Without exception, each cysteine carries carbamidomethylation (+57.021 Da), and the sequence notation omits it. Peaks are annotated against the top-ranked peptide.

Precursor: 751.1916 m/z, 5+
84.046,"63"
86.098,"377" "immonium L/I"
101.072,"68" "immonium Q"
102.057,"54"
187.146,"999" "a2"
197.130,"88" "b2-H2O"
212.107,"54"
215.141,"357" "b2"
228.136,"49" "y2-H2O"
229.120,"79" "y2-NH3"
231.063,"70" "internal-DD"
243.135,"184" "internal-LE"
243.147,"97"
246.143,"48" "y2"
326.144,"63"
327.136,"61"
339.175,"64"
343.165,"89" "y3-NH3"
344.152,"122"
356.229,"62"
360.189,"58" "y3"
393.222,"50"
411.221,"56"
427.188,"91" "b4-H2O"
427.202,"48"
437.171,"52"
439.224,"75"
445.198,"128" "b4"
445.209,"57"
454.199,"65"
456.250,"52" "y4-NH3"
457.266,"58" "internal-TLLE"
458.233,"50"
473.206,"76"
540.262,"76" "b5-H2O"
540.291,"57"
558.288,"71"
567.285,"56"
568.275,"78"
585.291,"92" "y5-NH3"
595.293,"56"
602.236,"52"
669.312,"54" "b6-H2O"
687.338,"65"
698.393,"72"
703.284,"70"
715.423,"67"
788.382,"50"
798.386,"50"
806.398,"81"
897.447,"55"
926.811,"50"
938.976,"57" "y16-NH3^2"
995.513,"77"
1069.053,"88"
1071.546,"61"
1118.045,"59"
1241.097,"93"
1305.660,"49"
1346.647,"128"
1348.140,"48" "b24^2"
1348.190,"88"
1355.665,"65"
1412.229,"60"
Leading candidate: TIDDLEETLASAKEENVEIHQTLDQTLLELNNL (0.60) / something else (0.40)

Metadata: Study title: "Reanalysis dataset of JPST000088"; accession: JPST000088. The sample originates from Homo sapiens. Raw data were re-searched with three search engines and a combined score under target-decoy FDR control. Runs are repeated analyses of the same fibroblast line, with no experimental groups. Proteolytic enzyme: trypsin. Recorded on TripleTOF 5600.